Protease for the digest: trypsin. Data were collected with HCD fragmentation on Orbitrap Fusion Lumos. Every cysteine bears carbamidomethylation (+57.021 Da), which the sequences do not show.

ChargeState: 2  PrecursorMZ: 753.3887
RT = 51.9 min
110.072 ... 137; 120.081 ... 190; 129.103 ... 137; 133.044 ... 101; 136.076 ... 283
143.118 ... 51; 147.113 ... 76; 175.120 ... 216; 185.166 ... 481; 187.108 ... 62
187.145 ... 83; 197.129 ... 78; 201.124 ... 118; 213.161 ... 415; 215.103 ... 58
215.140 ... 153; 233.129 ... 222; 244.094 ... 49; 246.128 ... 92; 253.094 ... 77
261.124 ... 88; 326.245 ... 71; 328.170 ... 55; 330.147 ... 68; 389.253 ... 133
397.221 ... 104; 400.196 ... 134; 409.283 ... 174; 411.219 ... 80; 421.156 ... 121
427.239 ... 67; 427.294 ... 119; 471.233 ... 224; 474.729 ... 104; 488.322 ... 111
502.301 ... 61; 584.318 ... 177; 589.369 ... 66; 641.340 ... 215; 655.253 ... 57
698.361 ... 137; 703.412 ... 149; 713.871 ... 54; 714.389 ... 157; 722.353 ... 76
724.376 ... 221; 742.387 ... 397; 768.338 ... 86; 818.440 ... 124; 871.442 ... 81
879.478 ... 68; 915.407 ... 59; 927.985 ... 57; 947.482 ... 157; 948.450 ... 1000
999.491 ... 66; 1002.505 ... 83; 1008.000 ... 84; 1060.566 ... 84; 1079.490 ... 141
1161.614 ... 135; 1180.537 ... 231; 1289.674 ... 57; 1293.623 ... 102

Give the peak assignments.
y8+: 948.45
a2+: 185.17
b2+: 213.16
y10+: 1180.54
y1+: 175.12
b4-H2O+: 409.28
y9+: 1079.49
b4+: 427.29
y8++: 474.73
y11+: 1293.62
y6+: 722.35
b3+: 326.25

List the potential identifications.
VILTMPETMSVER
Assignment confidence: 90%
Lower-ranked matches: VIITMPETMSVER (10%)

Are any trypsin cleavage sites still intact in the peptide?
Zero missed sites.

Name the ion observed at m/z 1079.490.
The peak at m/z 1079.490 is assigned to y9+, which represents the last 9 residues (MPETMSVER), charge 1+.

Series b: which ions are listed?
b2, b3 and b4.

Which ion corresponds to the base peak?
m/z: 948.450 | Ion: y8+ | Description: the last 8 residues (PETMSVER), charge 1+